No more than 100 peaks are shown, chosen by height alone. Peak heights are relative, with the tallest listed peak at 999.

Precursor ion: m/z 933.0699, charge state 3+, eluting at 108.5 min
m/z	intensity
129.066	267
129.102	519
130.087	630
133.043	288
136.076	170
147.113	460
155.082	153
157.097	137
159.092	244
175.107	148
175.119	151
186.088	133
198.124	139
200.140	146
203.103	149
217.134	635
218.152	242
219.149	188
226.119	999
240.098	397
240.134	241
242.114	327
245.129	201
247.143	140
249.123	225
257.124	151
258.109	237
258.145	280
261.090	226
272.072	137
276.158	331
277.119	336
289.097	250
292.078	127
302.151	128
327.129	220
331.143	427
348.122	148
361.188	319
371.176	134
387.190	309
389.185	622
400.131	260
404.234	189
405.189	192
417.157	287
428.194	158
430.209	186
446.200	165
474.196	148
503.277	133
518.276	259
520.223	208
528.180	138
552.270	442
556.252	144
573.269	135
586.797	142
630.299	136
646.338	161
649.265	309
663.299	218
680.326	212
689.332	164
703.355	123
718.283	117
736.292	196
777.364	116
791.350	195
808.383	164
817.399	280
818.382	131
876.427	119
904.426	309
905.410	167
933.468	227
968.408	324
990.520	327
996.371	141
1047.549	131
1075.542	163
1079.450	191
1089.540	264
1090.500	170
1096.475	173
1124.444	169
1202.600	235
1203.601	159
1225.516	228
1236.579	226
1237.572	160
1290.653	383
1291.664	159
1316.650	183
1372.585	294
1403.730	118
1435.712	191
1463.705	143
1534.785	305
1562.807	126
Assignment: TTPQYMESMEQVFEQC[Carbamidomethyl]QQFEEK 90%
Chemical formula: C119H177N29O43S3
Calculated mass: 2796.1717 Da
Intensity explained: 29%
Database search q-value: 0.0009
Order not shown by the fragments: P3-V12, F19-E20
Labelled peaks: y1 = 147.113, y2 = 276.158, y4 = 552.270, y5 = 680.326, y6 = 808.383, y7 = 968.408, y8 = 1096.475, y9 = 1225.516, y10 = 1372.585, b2 = 203.103, y1-H2O = 129.102, y1-NH3 = 130.087, y2-H2O = 258.145, y3-H2O = 387.190, y5-NH3 = 663.299, y8-NH3 = 1079.450, b5-H2O = 573.269, a2 = 175.107, int. MES = 348.122, int. QC[Carbamidomethyl]Q = 417.157, int. PQYM = 520.223, int. PQYME = 649.265, immonium C(cam) = 133.043, immonium Y = 136.076
Probably mixed in: SGPFGQIFRPDNFVFGQSGAGNNWAK (3+), giving y2 = 218.152, b3 = 242.114, b4 = 389.185, y4 = 518.276, y8 = 817.399, y9 = 904.426, b9 = 990.520, b11 = 1202.600, y12 = 1236.579, b13 = 1463.705

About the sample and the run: The analysed material came from Felis catus. Recorded for this sample: material: brain tissue; health: healthy. The peptides come from proteins digested with trypsin. Mass spectrometer: Q Exactive HF. Fragmentation method: HCD.